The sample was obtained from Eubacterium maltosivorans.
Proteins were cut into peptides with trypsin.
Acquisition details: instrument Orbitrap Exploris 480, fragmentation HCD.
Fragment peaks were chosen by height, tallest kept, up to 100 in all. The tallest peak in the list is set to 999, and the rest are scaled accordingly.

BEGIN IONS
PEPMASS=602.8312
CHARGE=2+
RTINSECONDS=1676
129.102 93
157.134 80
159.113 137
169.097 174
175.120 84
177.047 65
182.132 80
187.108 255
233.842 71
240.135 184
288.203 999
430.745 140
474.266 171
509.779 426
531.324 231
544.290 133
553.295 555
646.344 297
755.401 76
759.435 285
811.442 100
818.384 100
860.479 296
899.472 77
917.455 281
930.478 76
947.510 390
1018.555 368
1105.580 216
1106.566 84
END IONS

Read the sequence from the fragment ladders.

Neutral mass 1203.648 Da (precursor m/z 602.8312, 2+).

The y series is read from the C-terminus and starts from water plus a proton (19.018):
y1 175.120: +156.102 = R
y2 288.203: +113.083 = L/I
y4 531.324: +243.121 = a gap, perhaps D + K, or R + S
y5 646.344: +115.020 = D
y6 759.435: +113.091 = L/I
y7 860.479: +101.044 = T
y8 947.510: +87.031 = S
y9 1018.555: +71.045 = A
y10 1105.580: +87.025 = S
From the final y ion to the full peptide (MH+): 99.08 = V

The b-ion series, read from the N-terminus, with a start of 1.007 (one proton):
b2 187.108: +186.101 = a gap, perhaps S + V
b? 917.455: +730.347 = a stretch of undetermined residues
From the end of the b ladder to the whole peptide (MH+, less water): 269.19 = a gap, perhaps L/I + R

Result: VSASTLD<243.121>LR, incomplete where a mass is shown. L is written for L/I.

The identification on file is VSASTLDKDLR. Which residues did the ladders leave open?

243.121 = KD (calculated 243.122)
Peptide mass: 1203.646 Da (calculated).

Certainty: very strong
Fragment annotation:
159.113,a2
169.097,b2-H2O
175.120,y1
187.108,b2
240.135,b3-H2O
288.203,y2
430.745,y7++
474.266,y8++
509.779,y9++
531.324,y4
544.290,y10-H2O++
553.295,y10++
646.344,y5
759.435,y6
860.479,y7
917.455,b9
930.478,y8-NH3
947.510,y8
1018.555,y9
1105.580,y10